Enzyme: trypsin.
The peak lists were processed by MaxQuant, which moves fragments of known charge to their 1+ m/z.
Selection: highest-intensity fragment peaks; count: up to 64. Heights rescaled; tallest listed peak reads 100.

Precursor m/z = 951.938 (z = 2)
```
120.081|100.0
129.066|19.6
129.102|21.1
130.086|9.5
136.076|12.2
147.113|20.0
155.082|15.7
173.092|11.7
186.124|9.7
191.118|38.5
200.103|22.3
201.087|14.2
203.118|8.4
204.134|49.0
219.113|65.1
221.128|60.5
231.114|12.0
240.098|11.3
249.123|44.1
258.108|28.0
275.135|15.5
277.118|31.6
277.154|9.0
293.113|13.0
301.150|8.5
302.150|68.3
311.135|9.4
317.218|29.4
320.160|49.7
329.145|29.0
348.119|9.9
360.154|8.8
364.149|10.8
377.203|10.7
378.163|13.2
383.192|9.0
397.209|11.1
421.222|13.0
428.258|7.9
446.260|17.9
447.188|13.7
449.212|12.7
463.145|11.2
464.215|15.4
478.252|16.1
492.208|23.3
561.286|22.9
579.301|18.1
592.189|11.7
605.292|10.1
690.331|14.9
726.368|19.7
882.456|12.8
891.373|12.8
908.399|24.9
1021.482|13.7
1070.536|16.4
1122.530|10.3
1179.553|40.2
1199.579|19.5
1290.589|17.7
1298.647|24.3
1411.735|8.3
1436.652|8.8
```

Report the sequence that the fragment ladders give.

The precursor at m/z 951.938 with charge 2+ has a neutral mass of 1901.861 Da.

y series from the C-terminal end, starting value H2O + H+ (19.018):
y1 147.113: +128.095 = K
y2 204.134: +57.021 = G
y3 317.218: +113.084 = L/I
y4 446.260: +129.042 = E
y5 561.286: +115.026 = D
y6 690.331: +129.045 = E
y(n) 908.399: +218.068 = possibly A + M(+15.99), or M + S
y(n) 1021.482: +113.083 = L/I
y(n) 1122.530: +101.048 = T
y(n) 1179.553: +57.023 = G
y(n) 1436.652: +257.099 = possibly A + W, or C(+57.02) + P, or E + Q
MH+ minus the last y ion: 466.22 = a stretch that the mass alone does not identify

b ladder, starting at 1.007 for a proton, read from the N-terminus:
b2 219.113: +218.106 = possibly A + F
b3 320.160: +101.047 = T

From b 320.160, y 1436.652 and the neutral mass: 147.06 = F

That gives [218.106]TF[257.099]GTL[218.068]EDELGK; these steps do not settle the rest. L = Leu or Ile.

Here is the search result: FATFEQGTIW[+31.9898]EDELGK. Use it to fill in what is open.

The gap of 218.106 is FA, calculated 218.106.
The gap of 257.099 is EQ, calculated 257.101.
The gap of 218.068 is W[+31.9898], calculated 218.069.
Its calculated mass is 1901.868 Da, and the precursor gives 1901.861.

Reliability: probable, 90%
Peaks accounted for: 120.081 -> imm F, 302.150 -> b3-18, 219.113 -> b2, 221.128 -> TF-28 internal, 320.160 -> b3, 204.134 -> y2, 249.123 -> TF internal, 1179.553 -> y10, 191.118 -> a2, 277.118 -> FE internal, 317.218 -> y3, 258.108 -> EQ internal, 908.399 -> y7, 561.286 -> y5, 129.102 -> y1-18, 147.113 -> y1, 446.260 -> y4, 1290.589 -> y11-17, 155.082 -> AT-18 internal, 690.331 -> y6, 1021.482 -> y8, 378.163 -> TFE internal, 891.373 -> y7-17, 231.114 -> TF-18 internal, 173.092 -> AT internal, 592.189 -> W[+31.9898]EDE internal, 240.098 -> EQ-18 internal, 463.145 -> W[+31.9898]ED internal, 1122.530 -> y9, 348.119 -> W[+31.9898]E internal, 186.124 -> y2-18, 130.086 -> y1-17, 1436.652 -> y12, 360.154 -> TFE-18 internal